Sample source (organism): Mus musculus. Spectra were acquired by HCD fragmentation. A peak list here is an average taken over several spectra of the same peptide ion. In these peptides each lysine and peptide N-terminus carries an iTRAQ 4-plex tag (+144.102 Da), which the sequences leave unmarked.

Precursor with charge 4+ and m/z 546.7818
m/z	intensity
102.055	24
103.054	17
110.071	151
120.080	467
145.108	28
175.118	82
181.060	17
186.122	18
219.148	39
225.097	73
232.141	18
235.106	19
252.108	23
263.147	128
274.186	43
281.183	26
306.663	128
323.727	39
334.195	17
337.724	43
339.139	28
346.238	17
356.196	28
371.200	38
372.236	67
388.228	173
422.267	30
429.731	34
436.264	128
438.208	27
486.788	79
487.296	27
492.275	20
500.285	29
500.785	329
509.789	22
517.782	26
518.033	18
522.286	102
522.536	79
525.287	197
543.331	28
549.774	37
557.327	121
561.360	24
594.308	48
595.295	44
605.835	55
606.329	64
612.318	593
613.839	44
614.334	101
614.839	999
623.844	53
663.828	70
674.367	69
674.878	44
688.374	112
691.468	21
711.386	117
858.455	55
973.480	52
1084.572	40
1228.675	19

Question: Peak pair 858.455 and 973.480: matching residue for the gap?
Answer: Between the peaks lies a gap of 115.025, matching aspartate (D), for which the residue mass is 115.027.

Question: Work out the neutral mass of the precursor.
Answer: Using (m/z − 1.00728) × 4, the mass is 2183.098 Da.

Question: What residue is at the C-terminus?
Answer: Arginine, i.e. R.

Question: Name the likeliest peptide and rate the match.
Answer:
#1 SGKLS[Phospho]QELDFVSHNVR - secure, 99%

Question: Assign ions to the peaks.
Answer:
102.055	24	imm. E
103.054	17	unassigned
110.071	151	imm. H
120.080	467	imm. F
145.108	28	cleaved tag
175.118	82	y1
181.060	17	unassigned
186.122	18	unassigned
219.148	39	unassigned
225.097	73	internal SH
232.141	18	b1
235.106	19	unassigned
252.108	23	internal HN
263.147	128	y4^2
274.186	43	y2
281.183	26	b3^2
306.663	128	y5^2
323.727	39	unassigned
334.195	17	unassigned
337.724	43	b4^2
339.139	28	internal SHN
346.238	17	unassigned
356.196	28	y6^2
371.200	38	y3-NH3
372.236	67	b5-H3PO4^2
388.228	173	y3
422.267	30	unassigned
429.731	34	y7^2
436.264	128	b6-H3PO4^2
438.208	27	internal VSHN
486.788	79	unassigned
487.296	27	unassigned
492.275	20	unassigned
500.285	29	unassigned
500.785	329	b7-H3PO4^2
509.789	22	unassigned
517.782	26	unassigned
518.033	18	unassigned
522.286	102	precursor-H3PO4^4
522.536	79	precursor-H3PO4^4 iso1
525.287	197	y4
543.331	28	unassigned
549.774	37	b7^2
557.327	121	b8-H3PO4^2
561.360	24	b3
594.308	48	y5-H2O
595.295	44	y5-NH3
605.835	55	unassigned
606.329	64	unassigned
612.318	593	y5
613.839	44	unassigned
614.334	101	unassigned
614.839	999	b9-H3PO4^2
623.844	53	unassigned
663.828	70	b9^2
674.367	69	unassigned
674.878	44	unassigned
688.374	112	b10-H3PO4^2
691.468	21	unassigned
711.386	117	y6
858.455	55	y7
973.480	52	y8
1084.572	40	unassigned
1228.675	19	b9-H3PO4

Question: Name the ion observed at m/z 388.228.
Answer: Ion: y3. m/z: 388.228. Corresponds to the last 3 residues (NVR), charge 1+.

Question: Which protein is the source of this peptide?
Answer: Nucleobindin-1 (Nucb1, Q02819), residues 81 to 96.

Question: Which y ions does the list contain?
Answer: y1, y2, y3, y4, y5, y6, y7 and y8.